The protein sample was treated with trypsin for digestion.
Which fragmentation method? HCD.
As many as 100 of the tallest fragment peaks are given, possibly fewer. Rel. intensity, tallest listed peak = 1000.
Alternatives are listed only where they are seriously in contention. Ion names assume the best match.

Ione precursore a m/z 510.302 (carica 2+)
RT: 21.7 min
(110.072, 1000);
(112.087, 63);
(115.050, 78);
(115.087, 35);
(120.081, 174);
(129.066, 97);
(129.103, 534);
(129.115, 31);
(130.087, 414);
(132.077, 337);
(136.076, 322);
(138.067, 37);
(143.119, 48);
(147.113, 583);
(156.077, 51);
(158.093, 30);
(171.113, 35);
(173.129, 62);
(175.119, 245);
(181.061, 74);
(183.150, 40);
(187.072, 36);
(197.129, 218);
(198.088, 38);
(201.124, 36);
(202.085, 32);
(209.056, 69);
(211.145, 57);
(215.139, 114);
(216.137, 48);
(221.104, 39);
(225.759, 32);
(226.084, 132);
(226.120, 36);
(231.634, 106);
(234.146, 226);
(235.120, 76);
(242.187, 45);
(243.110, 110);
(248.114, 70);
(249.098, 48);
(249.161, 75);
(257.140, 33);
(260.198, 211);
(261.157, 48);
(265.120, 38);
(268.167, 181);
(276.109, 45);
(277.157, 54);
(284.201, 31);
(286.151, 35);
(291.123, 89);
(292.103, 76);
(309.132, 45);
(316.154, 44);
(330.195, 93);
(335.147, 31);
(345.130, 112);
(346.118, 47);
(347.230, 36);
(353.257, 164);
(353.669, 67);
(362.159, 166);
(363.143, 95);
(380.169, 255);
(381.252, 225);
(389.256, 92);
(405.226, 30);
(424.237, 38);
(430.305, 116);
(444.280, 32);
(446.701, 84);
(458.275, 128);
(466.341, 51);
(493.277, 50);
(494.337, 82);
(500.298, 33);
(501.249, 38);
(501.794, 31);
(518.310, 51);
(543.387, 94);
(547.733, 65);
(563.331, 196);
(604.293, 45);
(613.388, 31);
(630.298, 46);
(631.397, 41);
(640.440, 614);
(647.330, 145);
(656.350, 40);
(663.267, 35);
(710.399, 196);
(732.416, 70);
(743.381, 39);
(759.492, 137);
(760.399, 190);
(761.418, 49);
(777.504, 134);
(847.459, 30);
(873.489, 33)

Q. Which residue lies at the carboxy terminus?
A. Lysine (K).

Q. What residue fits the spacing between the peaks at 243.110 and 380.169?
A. gap=137.059; residue=histidine (H); residue mass=137.059

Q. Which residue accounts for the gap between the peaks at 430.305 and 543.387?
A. Gap of 113.082 observed, consistent with residue mass 113.084 for leucine or isoleucine (L/I).

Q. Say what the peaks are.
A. 147.113 (y1), 260.198 (y2), 430.305 (y4), 543.387 (y5), 640.440 (y6), 777.504 (y7), 389.256 (y7++), 243.110 (b2), 380.169 (b3), 647.330 (b6), 873.489 (b8), 129.103 (y1-H2O), 130.087 (y1-NH3), 242.187 (y2-H2O), 226.084 (b2-NH3), 362.159 (b3-H2O), 363.143 (b3-NH3), 630.298 (b6-NH3), 743.381 (b7-NH3), 501.794 (precursor-NH3++), 143.119 (internal LG-CO), 171.113 (internal LG), 183.150 (internal PL-CO), 211.145 (internal PL), 235.120 (internal HP), 268.167 (internal PLG), 381.252 (internal PLGI), 405.226 (internal HPLG), 494.337 (internal PLGIL), 110.072 (H immonium)

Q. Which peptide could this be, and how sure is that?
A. NQHPLGILK [0.99]

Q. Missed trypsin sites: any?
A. It has none.

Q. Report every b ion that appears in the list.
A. b2, b3, b6 and b8.

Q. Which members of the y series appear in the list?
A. y1, y2, y4, y5, y6 and y7.